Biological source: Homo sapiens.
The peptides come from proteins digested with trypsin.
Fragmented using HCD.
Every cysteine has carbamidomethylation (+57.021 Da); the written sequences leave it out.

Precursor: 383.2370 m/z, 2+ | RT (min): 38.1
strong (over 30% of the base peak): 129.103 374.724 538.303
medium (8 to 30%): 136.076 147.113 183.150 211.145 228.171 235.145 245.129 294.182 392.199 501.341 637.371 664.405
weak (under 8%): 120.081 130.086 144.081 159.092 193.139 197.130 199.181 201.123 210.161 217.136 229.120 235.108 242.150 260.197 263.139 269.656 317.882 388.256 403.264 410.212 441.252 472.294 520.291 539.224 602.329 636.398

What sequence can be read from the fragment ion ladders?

In neutral form, the 2+ precursor at m/z 383.2370 has a mass of 764.459 Da.

y series, C-terminal end first, starting from the mass of water plus a proton (19.018):
y1 147.113: +128.095 = K
y2 294.182: +147.069 = F
y3 441.252: +147.070 = F
y4 538.303: +97.051 = P
y5 637.371: +99.068 = V
Remainder from the last y ion to MH+: 128.10 = K

Here is the b series, read from the N-terminus and starting from a proton (1.007):
b2 228.171: +227.164 = a gap, perhaps K + V
b4 472.294: +244.123 = a gap, perhaps F + P, or L/I + M
Whole peptide (MH+, less water) minus the last b ion: 275.16 = a gap, perhaps F + K

Answer: the peptide is KVPFFK, with calculated mass 764.458 Da.

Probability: 99%
Labelled peaks:
538.30 y4
129.10 y1-18
374.72 precursor-17^2+
294.18 y2
637.37 y5
211.15 b2-17
228.17 b2
147.11 y1
392.20 internal PFF
245.13 internal PF
120.08 Imm-F
269.66 y4^2+
130.09 y1-17
441.25 y3
210.16 b2-18
217.14 internal PF-28
472.29 b4
520.29 y4-18
197.13 internal VP